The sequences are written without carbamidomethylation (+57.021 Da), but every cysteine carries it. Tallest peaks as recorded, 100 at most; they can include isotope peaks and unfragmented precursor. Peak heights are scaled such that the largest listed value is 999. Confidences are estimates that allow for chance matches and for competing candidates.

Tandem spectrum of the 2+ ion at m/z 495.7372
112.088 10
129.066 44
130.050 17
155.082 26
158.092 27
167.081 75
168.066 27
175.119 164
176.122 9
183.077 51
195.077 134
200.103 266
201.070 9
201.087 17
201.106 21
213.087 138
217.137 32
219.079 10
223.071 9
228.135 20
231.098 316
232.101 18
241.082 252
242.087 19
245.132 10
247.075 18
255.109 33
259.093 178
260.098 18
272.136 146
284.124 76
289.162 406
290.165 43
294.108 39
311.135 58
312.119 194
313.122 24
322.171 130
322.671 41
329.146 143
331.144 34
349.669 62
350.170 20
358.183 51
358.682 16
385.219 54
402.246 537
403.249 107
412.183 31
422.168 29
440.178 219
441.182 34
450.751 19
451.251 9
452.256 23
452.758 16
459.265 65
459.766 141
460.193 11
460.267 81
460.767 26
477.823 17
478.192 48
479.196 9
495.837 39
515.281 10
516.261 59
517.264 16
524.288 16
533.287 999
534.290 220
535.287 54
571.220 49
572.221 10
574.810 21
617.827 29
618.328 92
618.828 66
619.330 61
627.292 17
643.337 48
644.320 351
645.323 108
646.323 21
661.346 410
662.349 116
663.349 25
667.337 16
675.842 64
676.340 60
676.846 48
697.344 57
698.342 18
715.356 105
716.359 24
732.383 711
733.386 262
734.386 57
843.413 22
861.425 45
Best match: EEAQMINR
P(correct): 0.99
Close rivals: none
Modified residues: none
Chemical formula: C39H67N13O15S
Theoretical neutral mass: 989.4600 Da
Matched intensity: 77%
Bonds covered: 7 of 7
From protein: Ankyrin repeat and SOCS box protein 6 (ASB6, Q9NWX5)
Location: 230-237
Observed mass: 989.460 Da
What each peak is: 112.09: imm(R-NH3) | 158.09: y1-NH3 | 175.12: y1 | 176.12: y1+i | 183.08: int(EA-H2O) | 200.10: int(AQ) | 201.09: int(EA) | 201.11: int(AQ)+i | 217.14: int(MI-CO) | 228.14: int(IN) | 231.10: a2 | 232.10: a2+i | 241.08: b2-H2O | 242.09: b2-H2O+i | 245.13: int(MI) | 259.09: b2 | 260.10: b2+i | 272.14: y2-NH3 | 289.16: y2 | 290.17: y2+i | 311.14: int(EAQ-H2O) | 312.12: b3-H2O | 313.12: b3-H2O+i | 329.15: int(EAQ) | 331.14: int(AQM) | 358.18: y6-NH3^2 | 358.68: y6-NH3^2+i | 385.22: y3-NH3 | 402.25: y3 | 403.25: y3+i | 440.18: b4-H2O | 441.18: b4-H2O+i | 516.26: y4-NH3 | 517.26: y4-NH3+i | 533.29: y4 | 534.29: y4+i | 571.22: b5-H2O | 572.22: b5-H2O+i | 644.32: y5-NH3 | 645.32: y5-NH3+i | 646.32: y5-NH3+2i | 661.35: y5 | 662.35: y5+i | 663.35: y5+2i | 715.36: y6-NH3 | 716.36: y6-NH3+i | 732.38: y6 | 733.39: y6+i | 734.39: y6+2i | 843.41: y7-H2O | 861.43: y7

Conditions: The origin of the sample is Homo sapiens. Proteins were cut into peptides with trypsin. Ions fragmented via HCD.